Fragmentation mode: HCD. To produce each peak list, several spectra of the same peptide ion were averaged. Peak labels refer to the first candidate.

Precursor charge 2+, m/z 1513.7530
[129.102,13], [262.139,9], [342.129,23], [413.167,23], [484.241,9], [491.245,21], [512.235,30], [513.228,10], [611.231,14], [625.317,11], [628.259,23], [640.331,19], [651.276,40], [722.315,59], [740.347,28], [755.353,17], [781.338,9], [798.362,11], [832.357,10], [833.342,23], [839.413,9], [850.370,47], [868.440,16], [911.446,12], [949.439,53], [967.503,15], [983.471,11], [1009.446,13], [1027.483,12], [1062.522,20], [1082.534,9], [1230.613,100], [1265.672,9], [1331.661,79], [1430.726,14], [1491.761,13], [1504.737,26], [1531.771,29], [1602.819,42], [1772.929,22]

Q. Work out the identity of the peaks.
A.
m/z 262.139: y2
m/z 491.245: y4
m/z 651.276: y5
m/z 722.315: y6
m/z 850.370: y7
m/z 949.439: y8
m/z 1062.522: y9
m/z 1230.613: y11
m/z 1331.661: y12
m/z 1430.726: y13
m/z 1531.771: y14
m/z 1602.819: y15
m/z 1772.929: y17
m/z 755.353: b7
m/z 868.440: b8
m/z 129.102: y1-H2O
m/z 832.357: y7-H2O
m/z 833.342: y7-NH3
m/z 1009.446: b9-H2O
m/z 839.413: b16-H2O++
m/z 1504.737: prec-H2O++
m/z 342.129: int. PED
m/z 413.167: int. PEDA
m/z 512.235: int. PEDAV
m/z 625.317: int. PEDAVL

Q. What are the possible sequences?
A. DKPEDAVLD(co2)VQGIATVTPAIVQAC(cam)TQDK, 99%

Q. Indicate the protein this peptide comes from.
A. Acid stress chaperone HdeA (hdeA, P0AES9), residues 64 to 91.

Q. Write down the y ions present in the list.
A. y2, y4, y5, y6, y7, y8, y9, y11, y12, y13, y14, y15 and y17.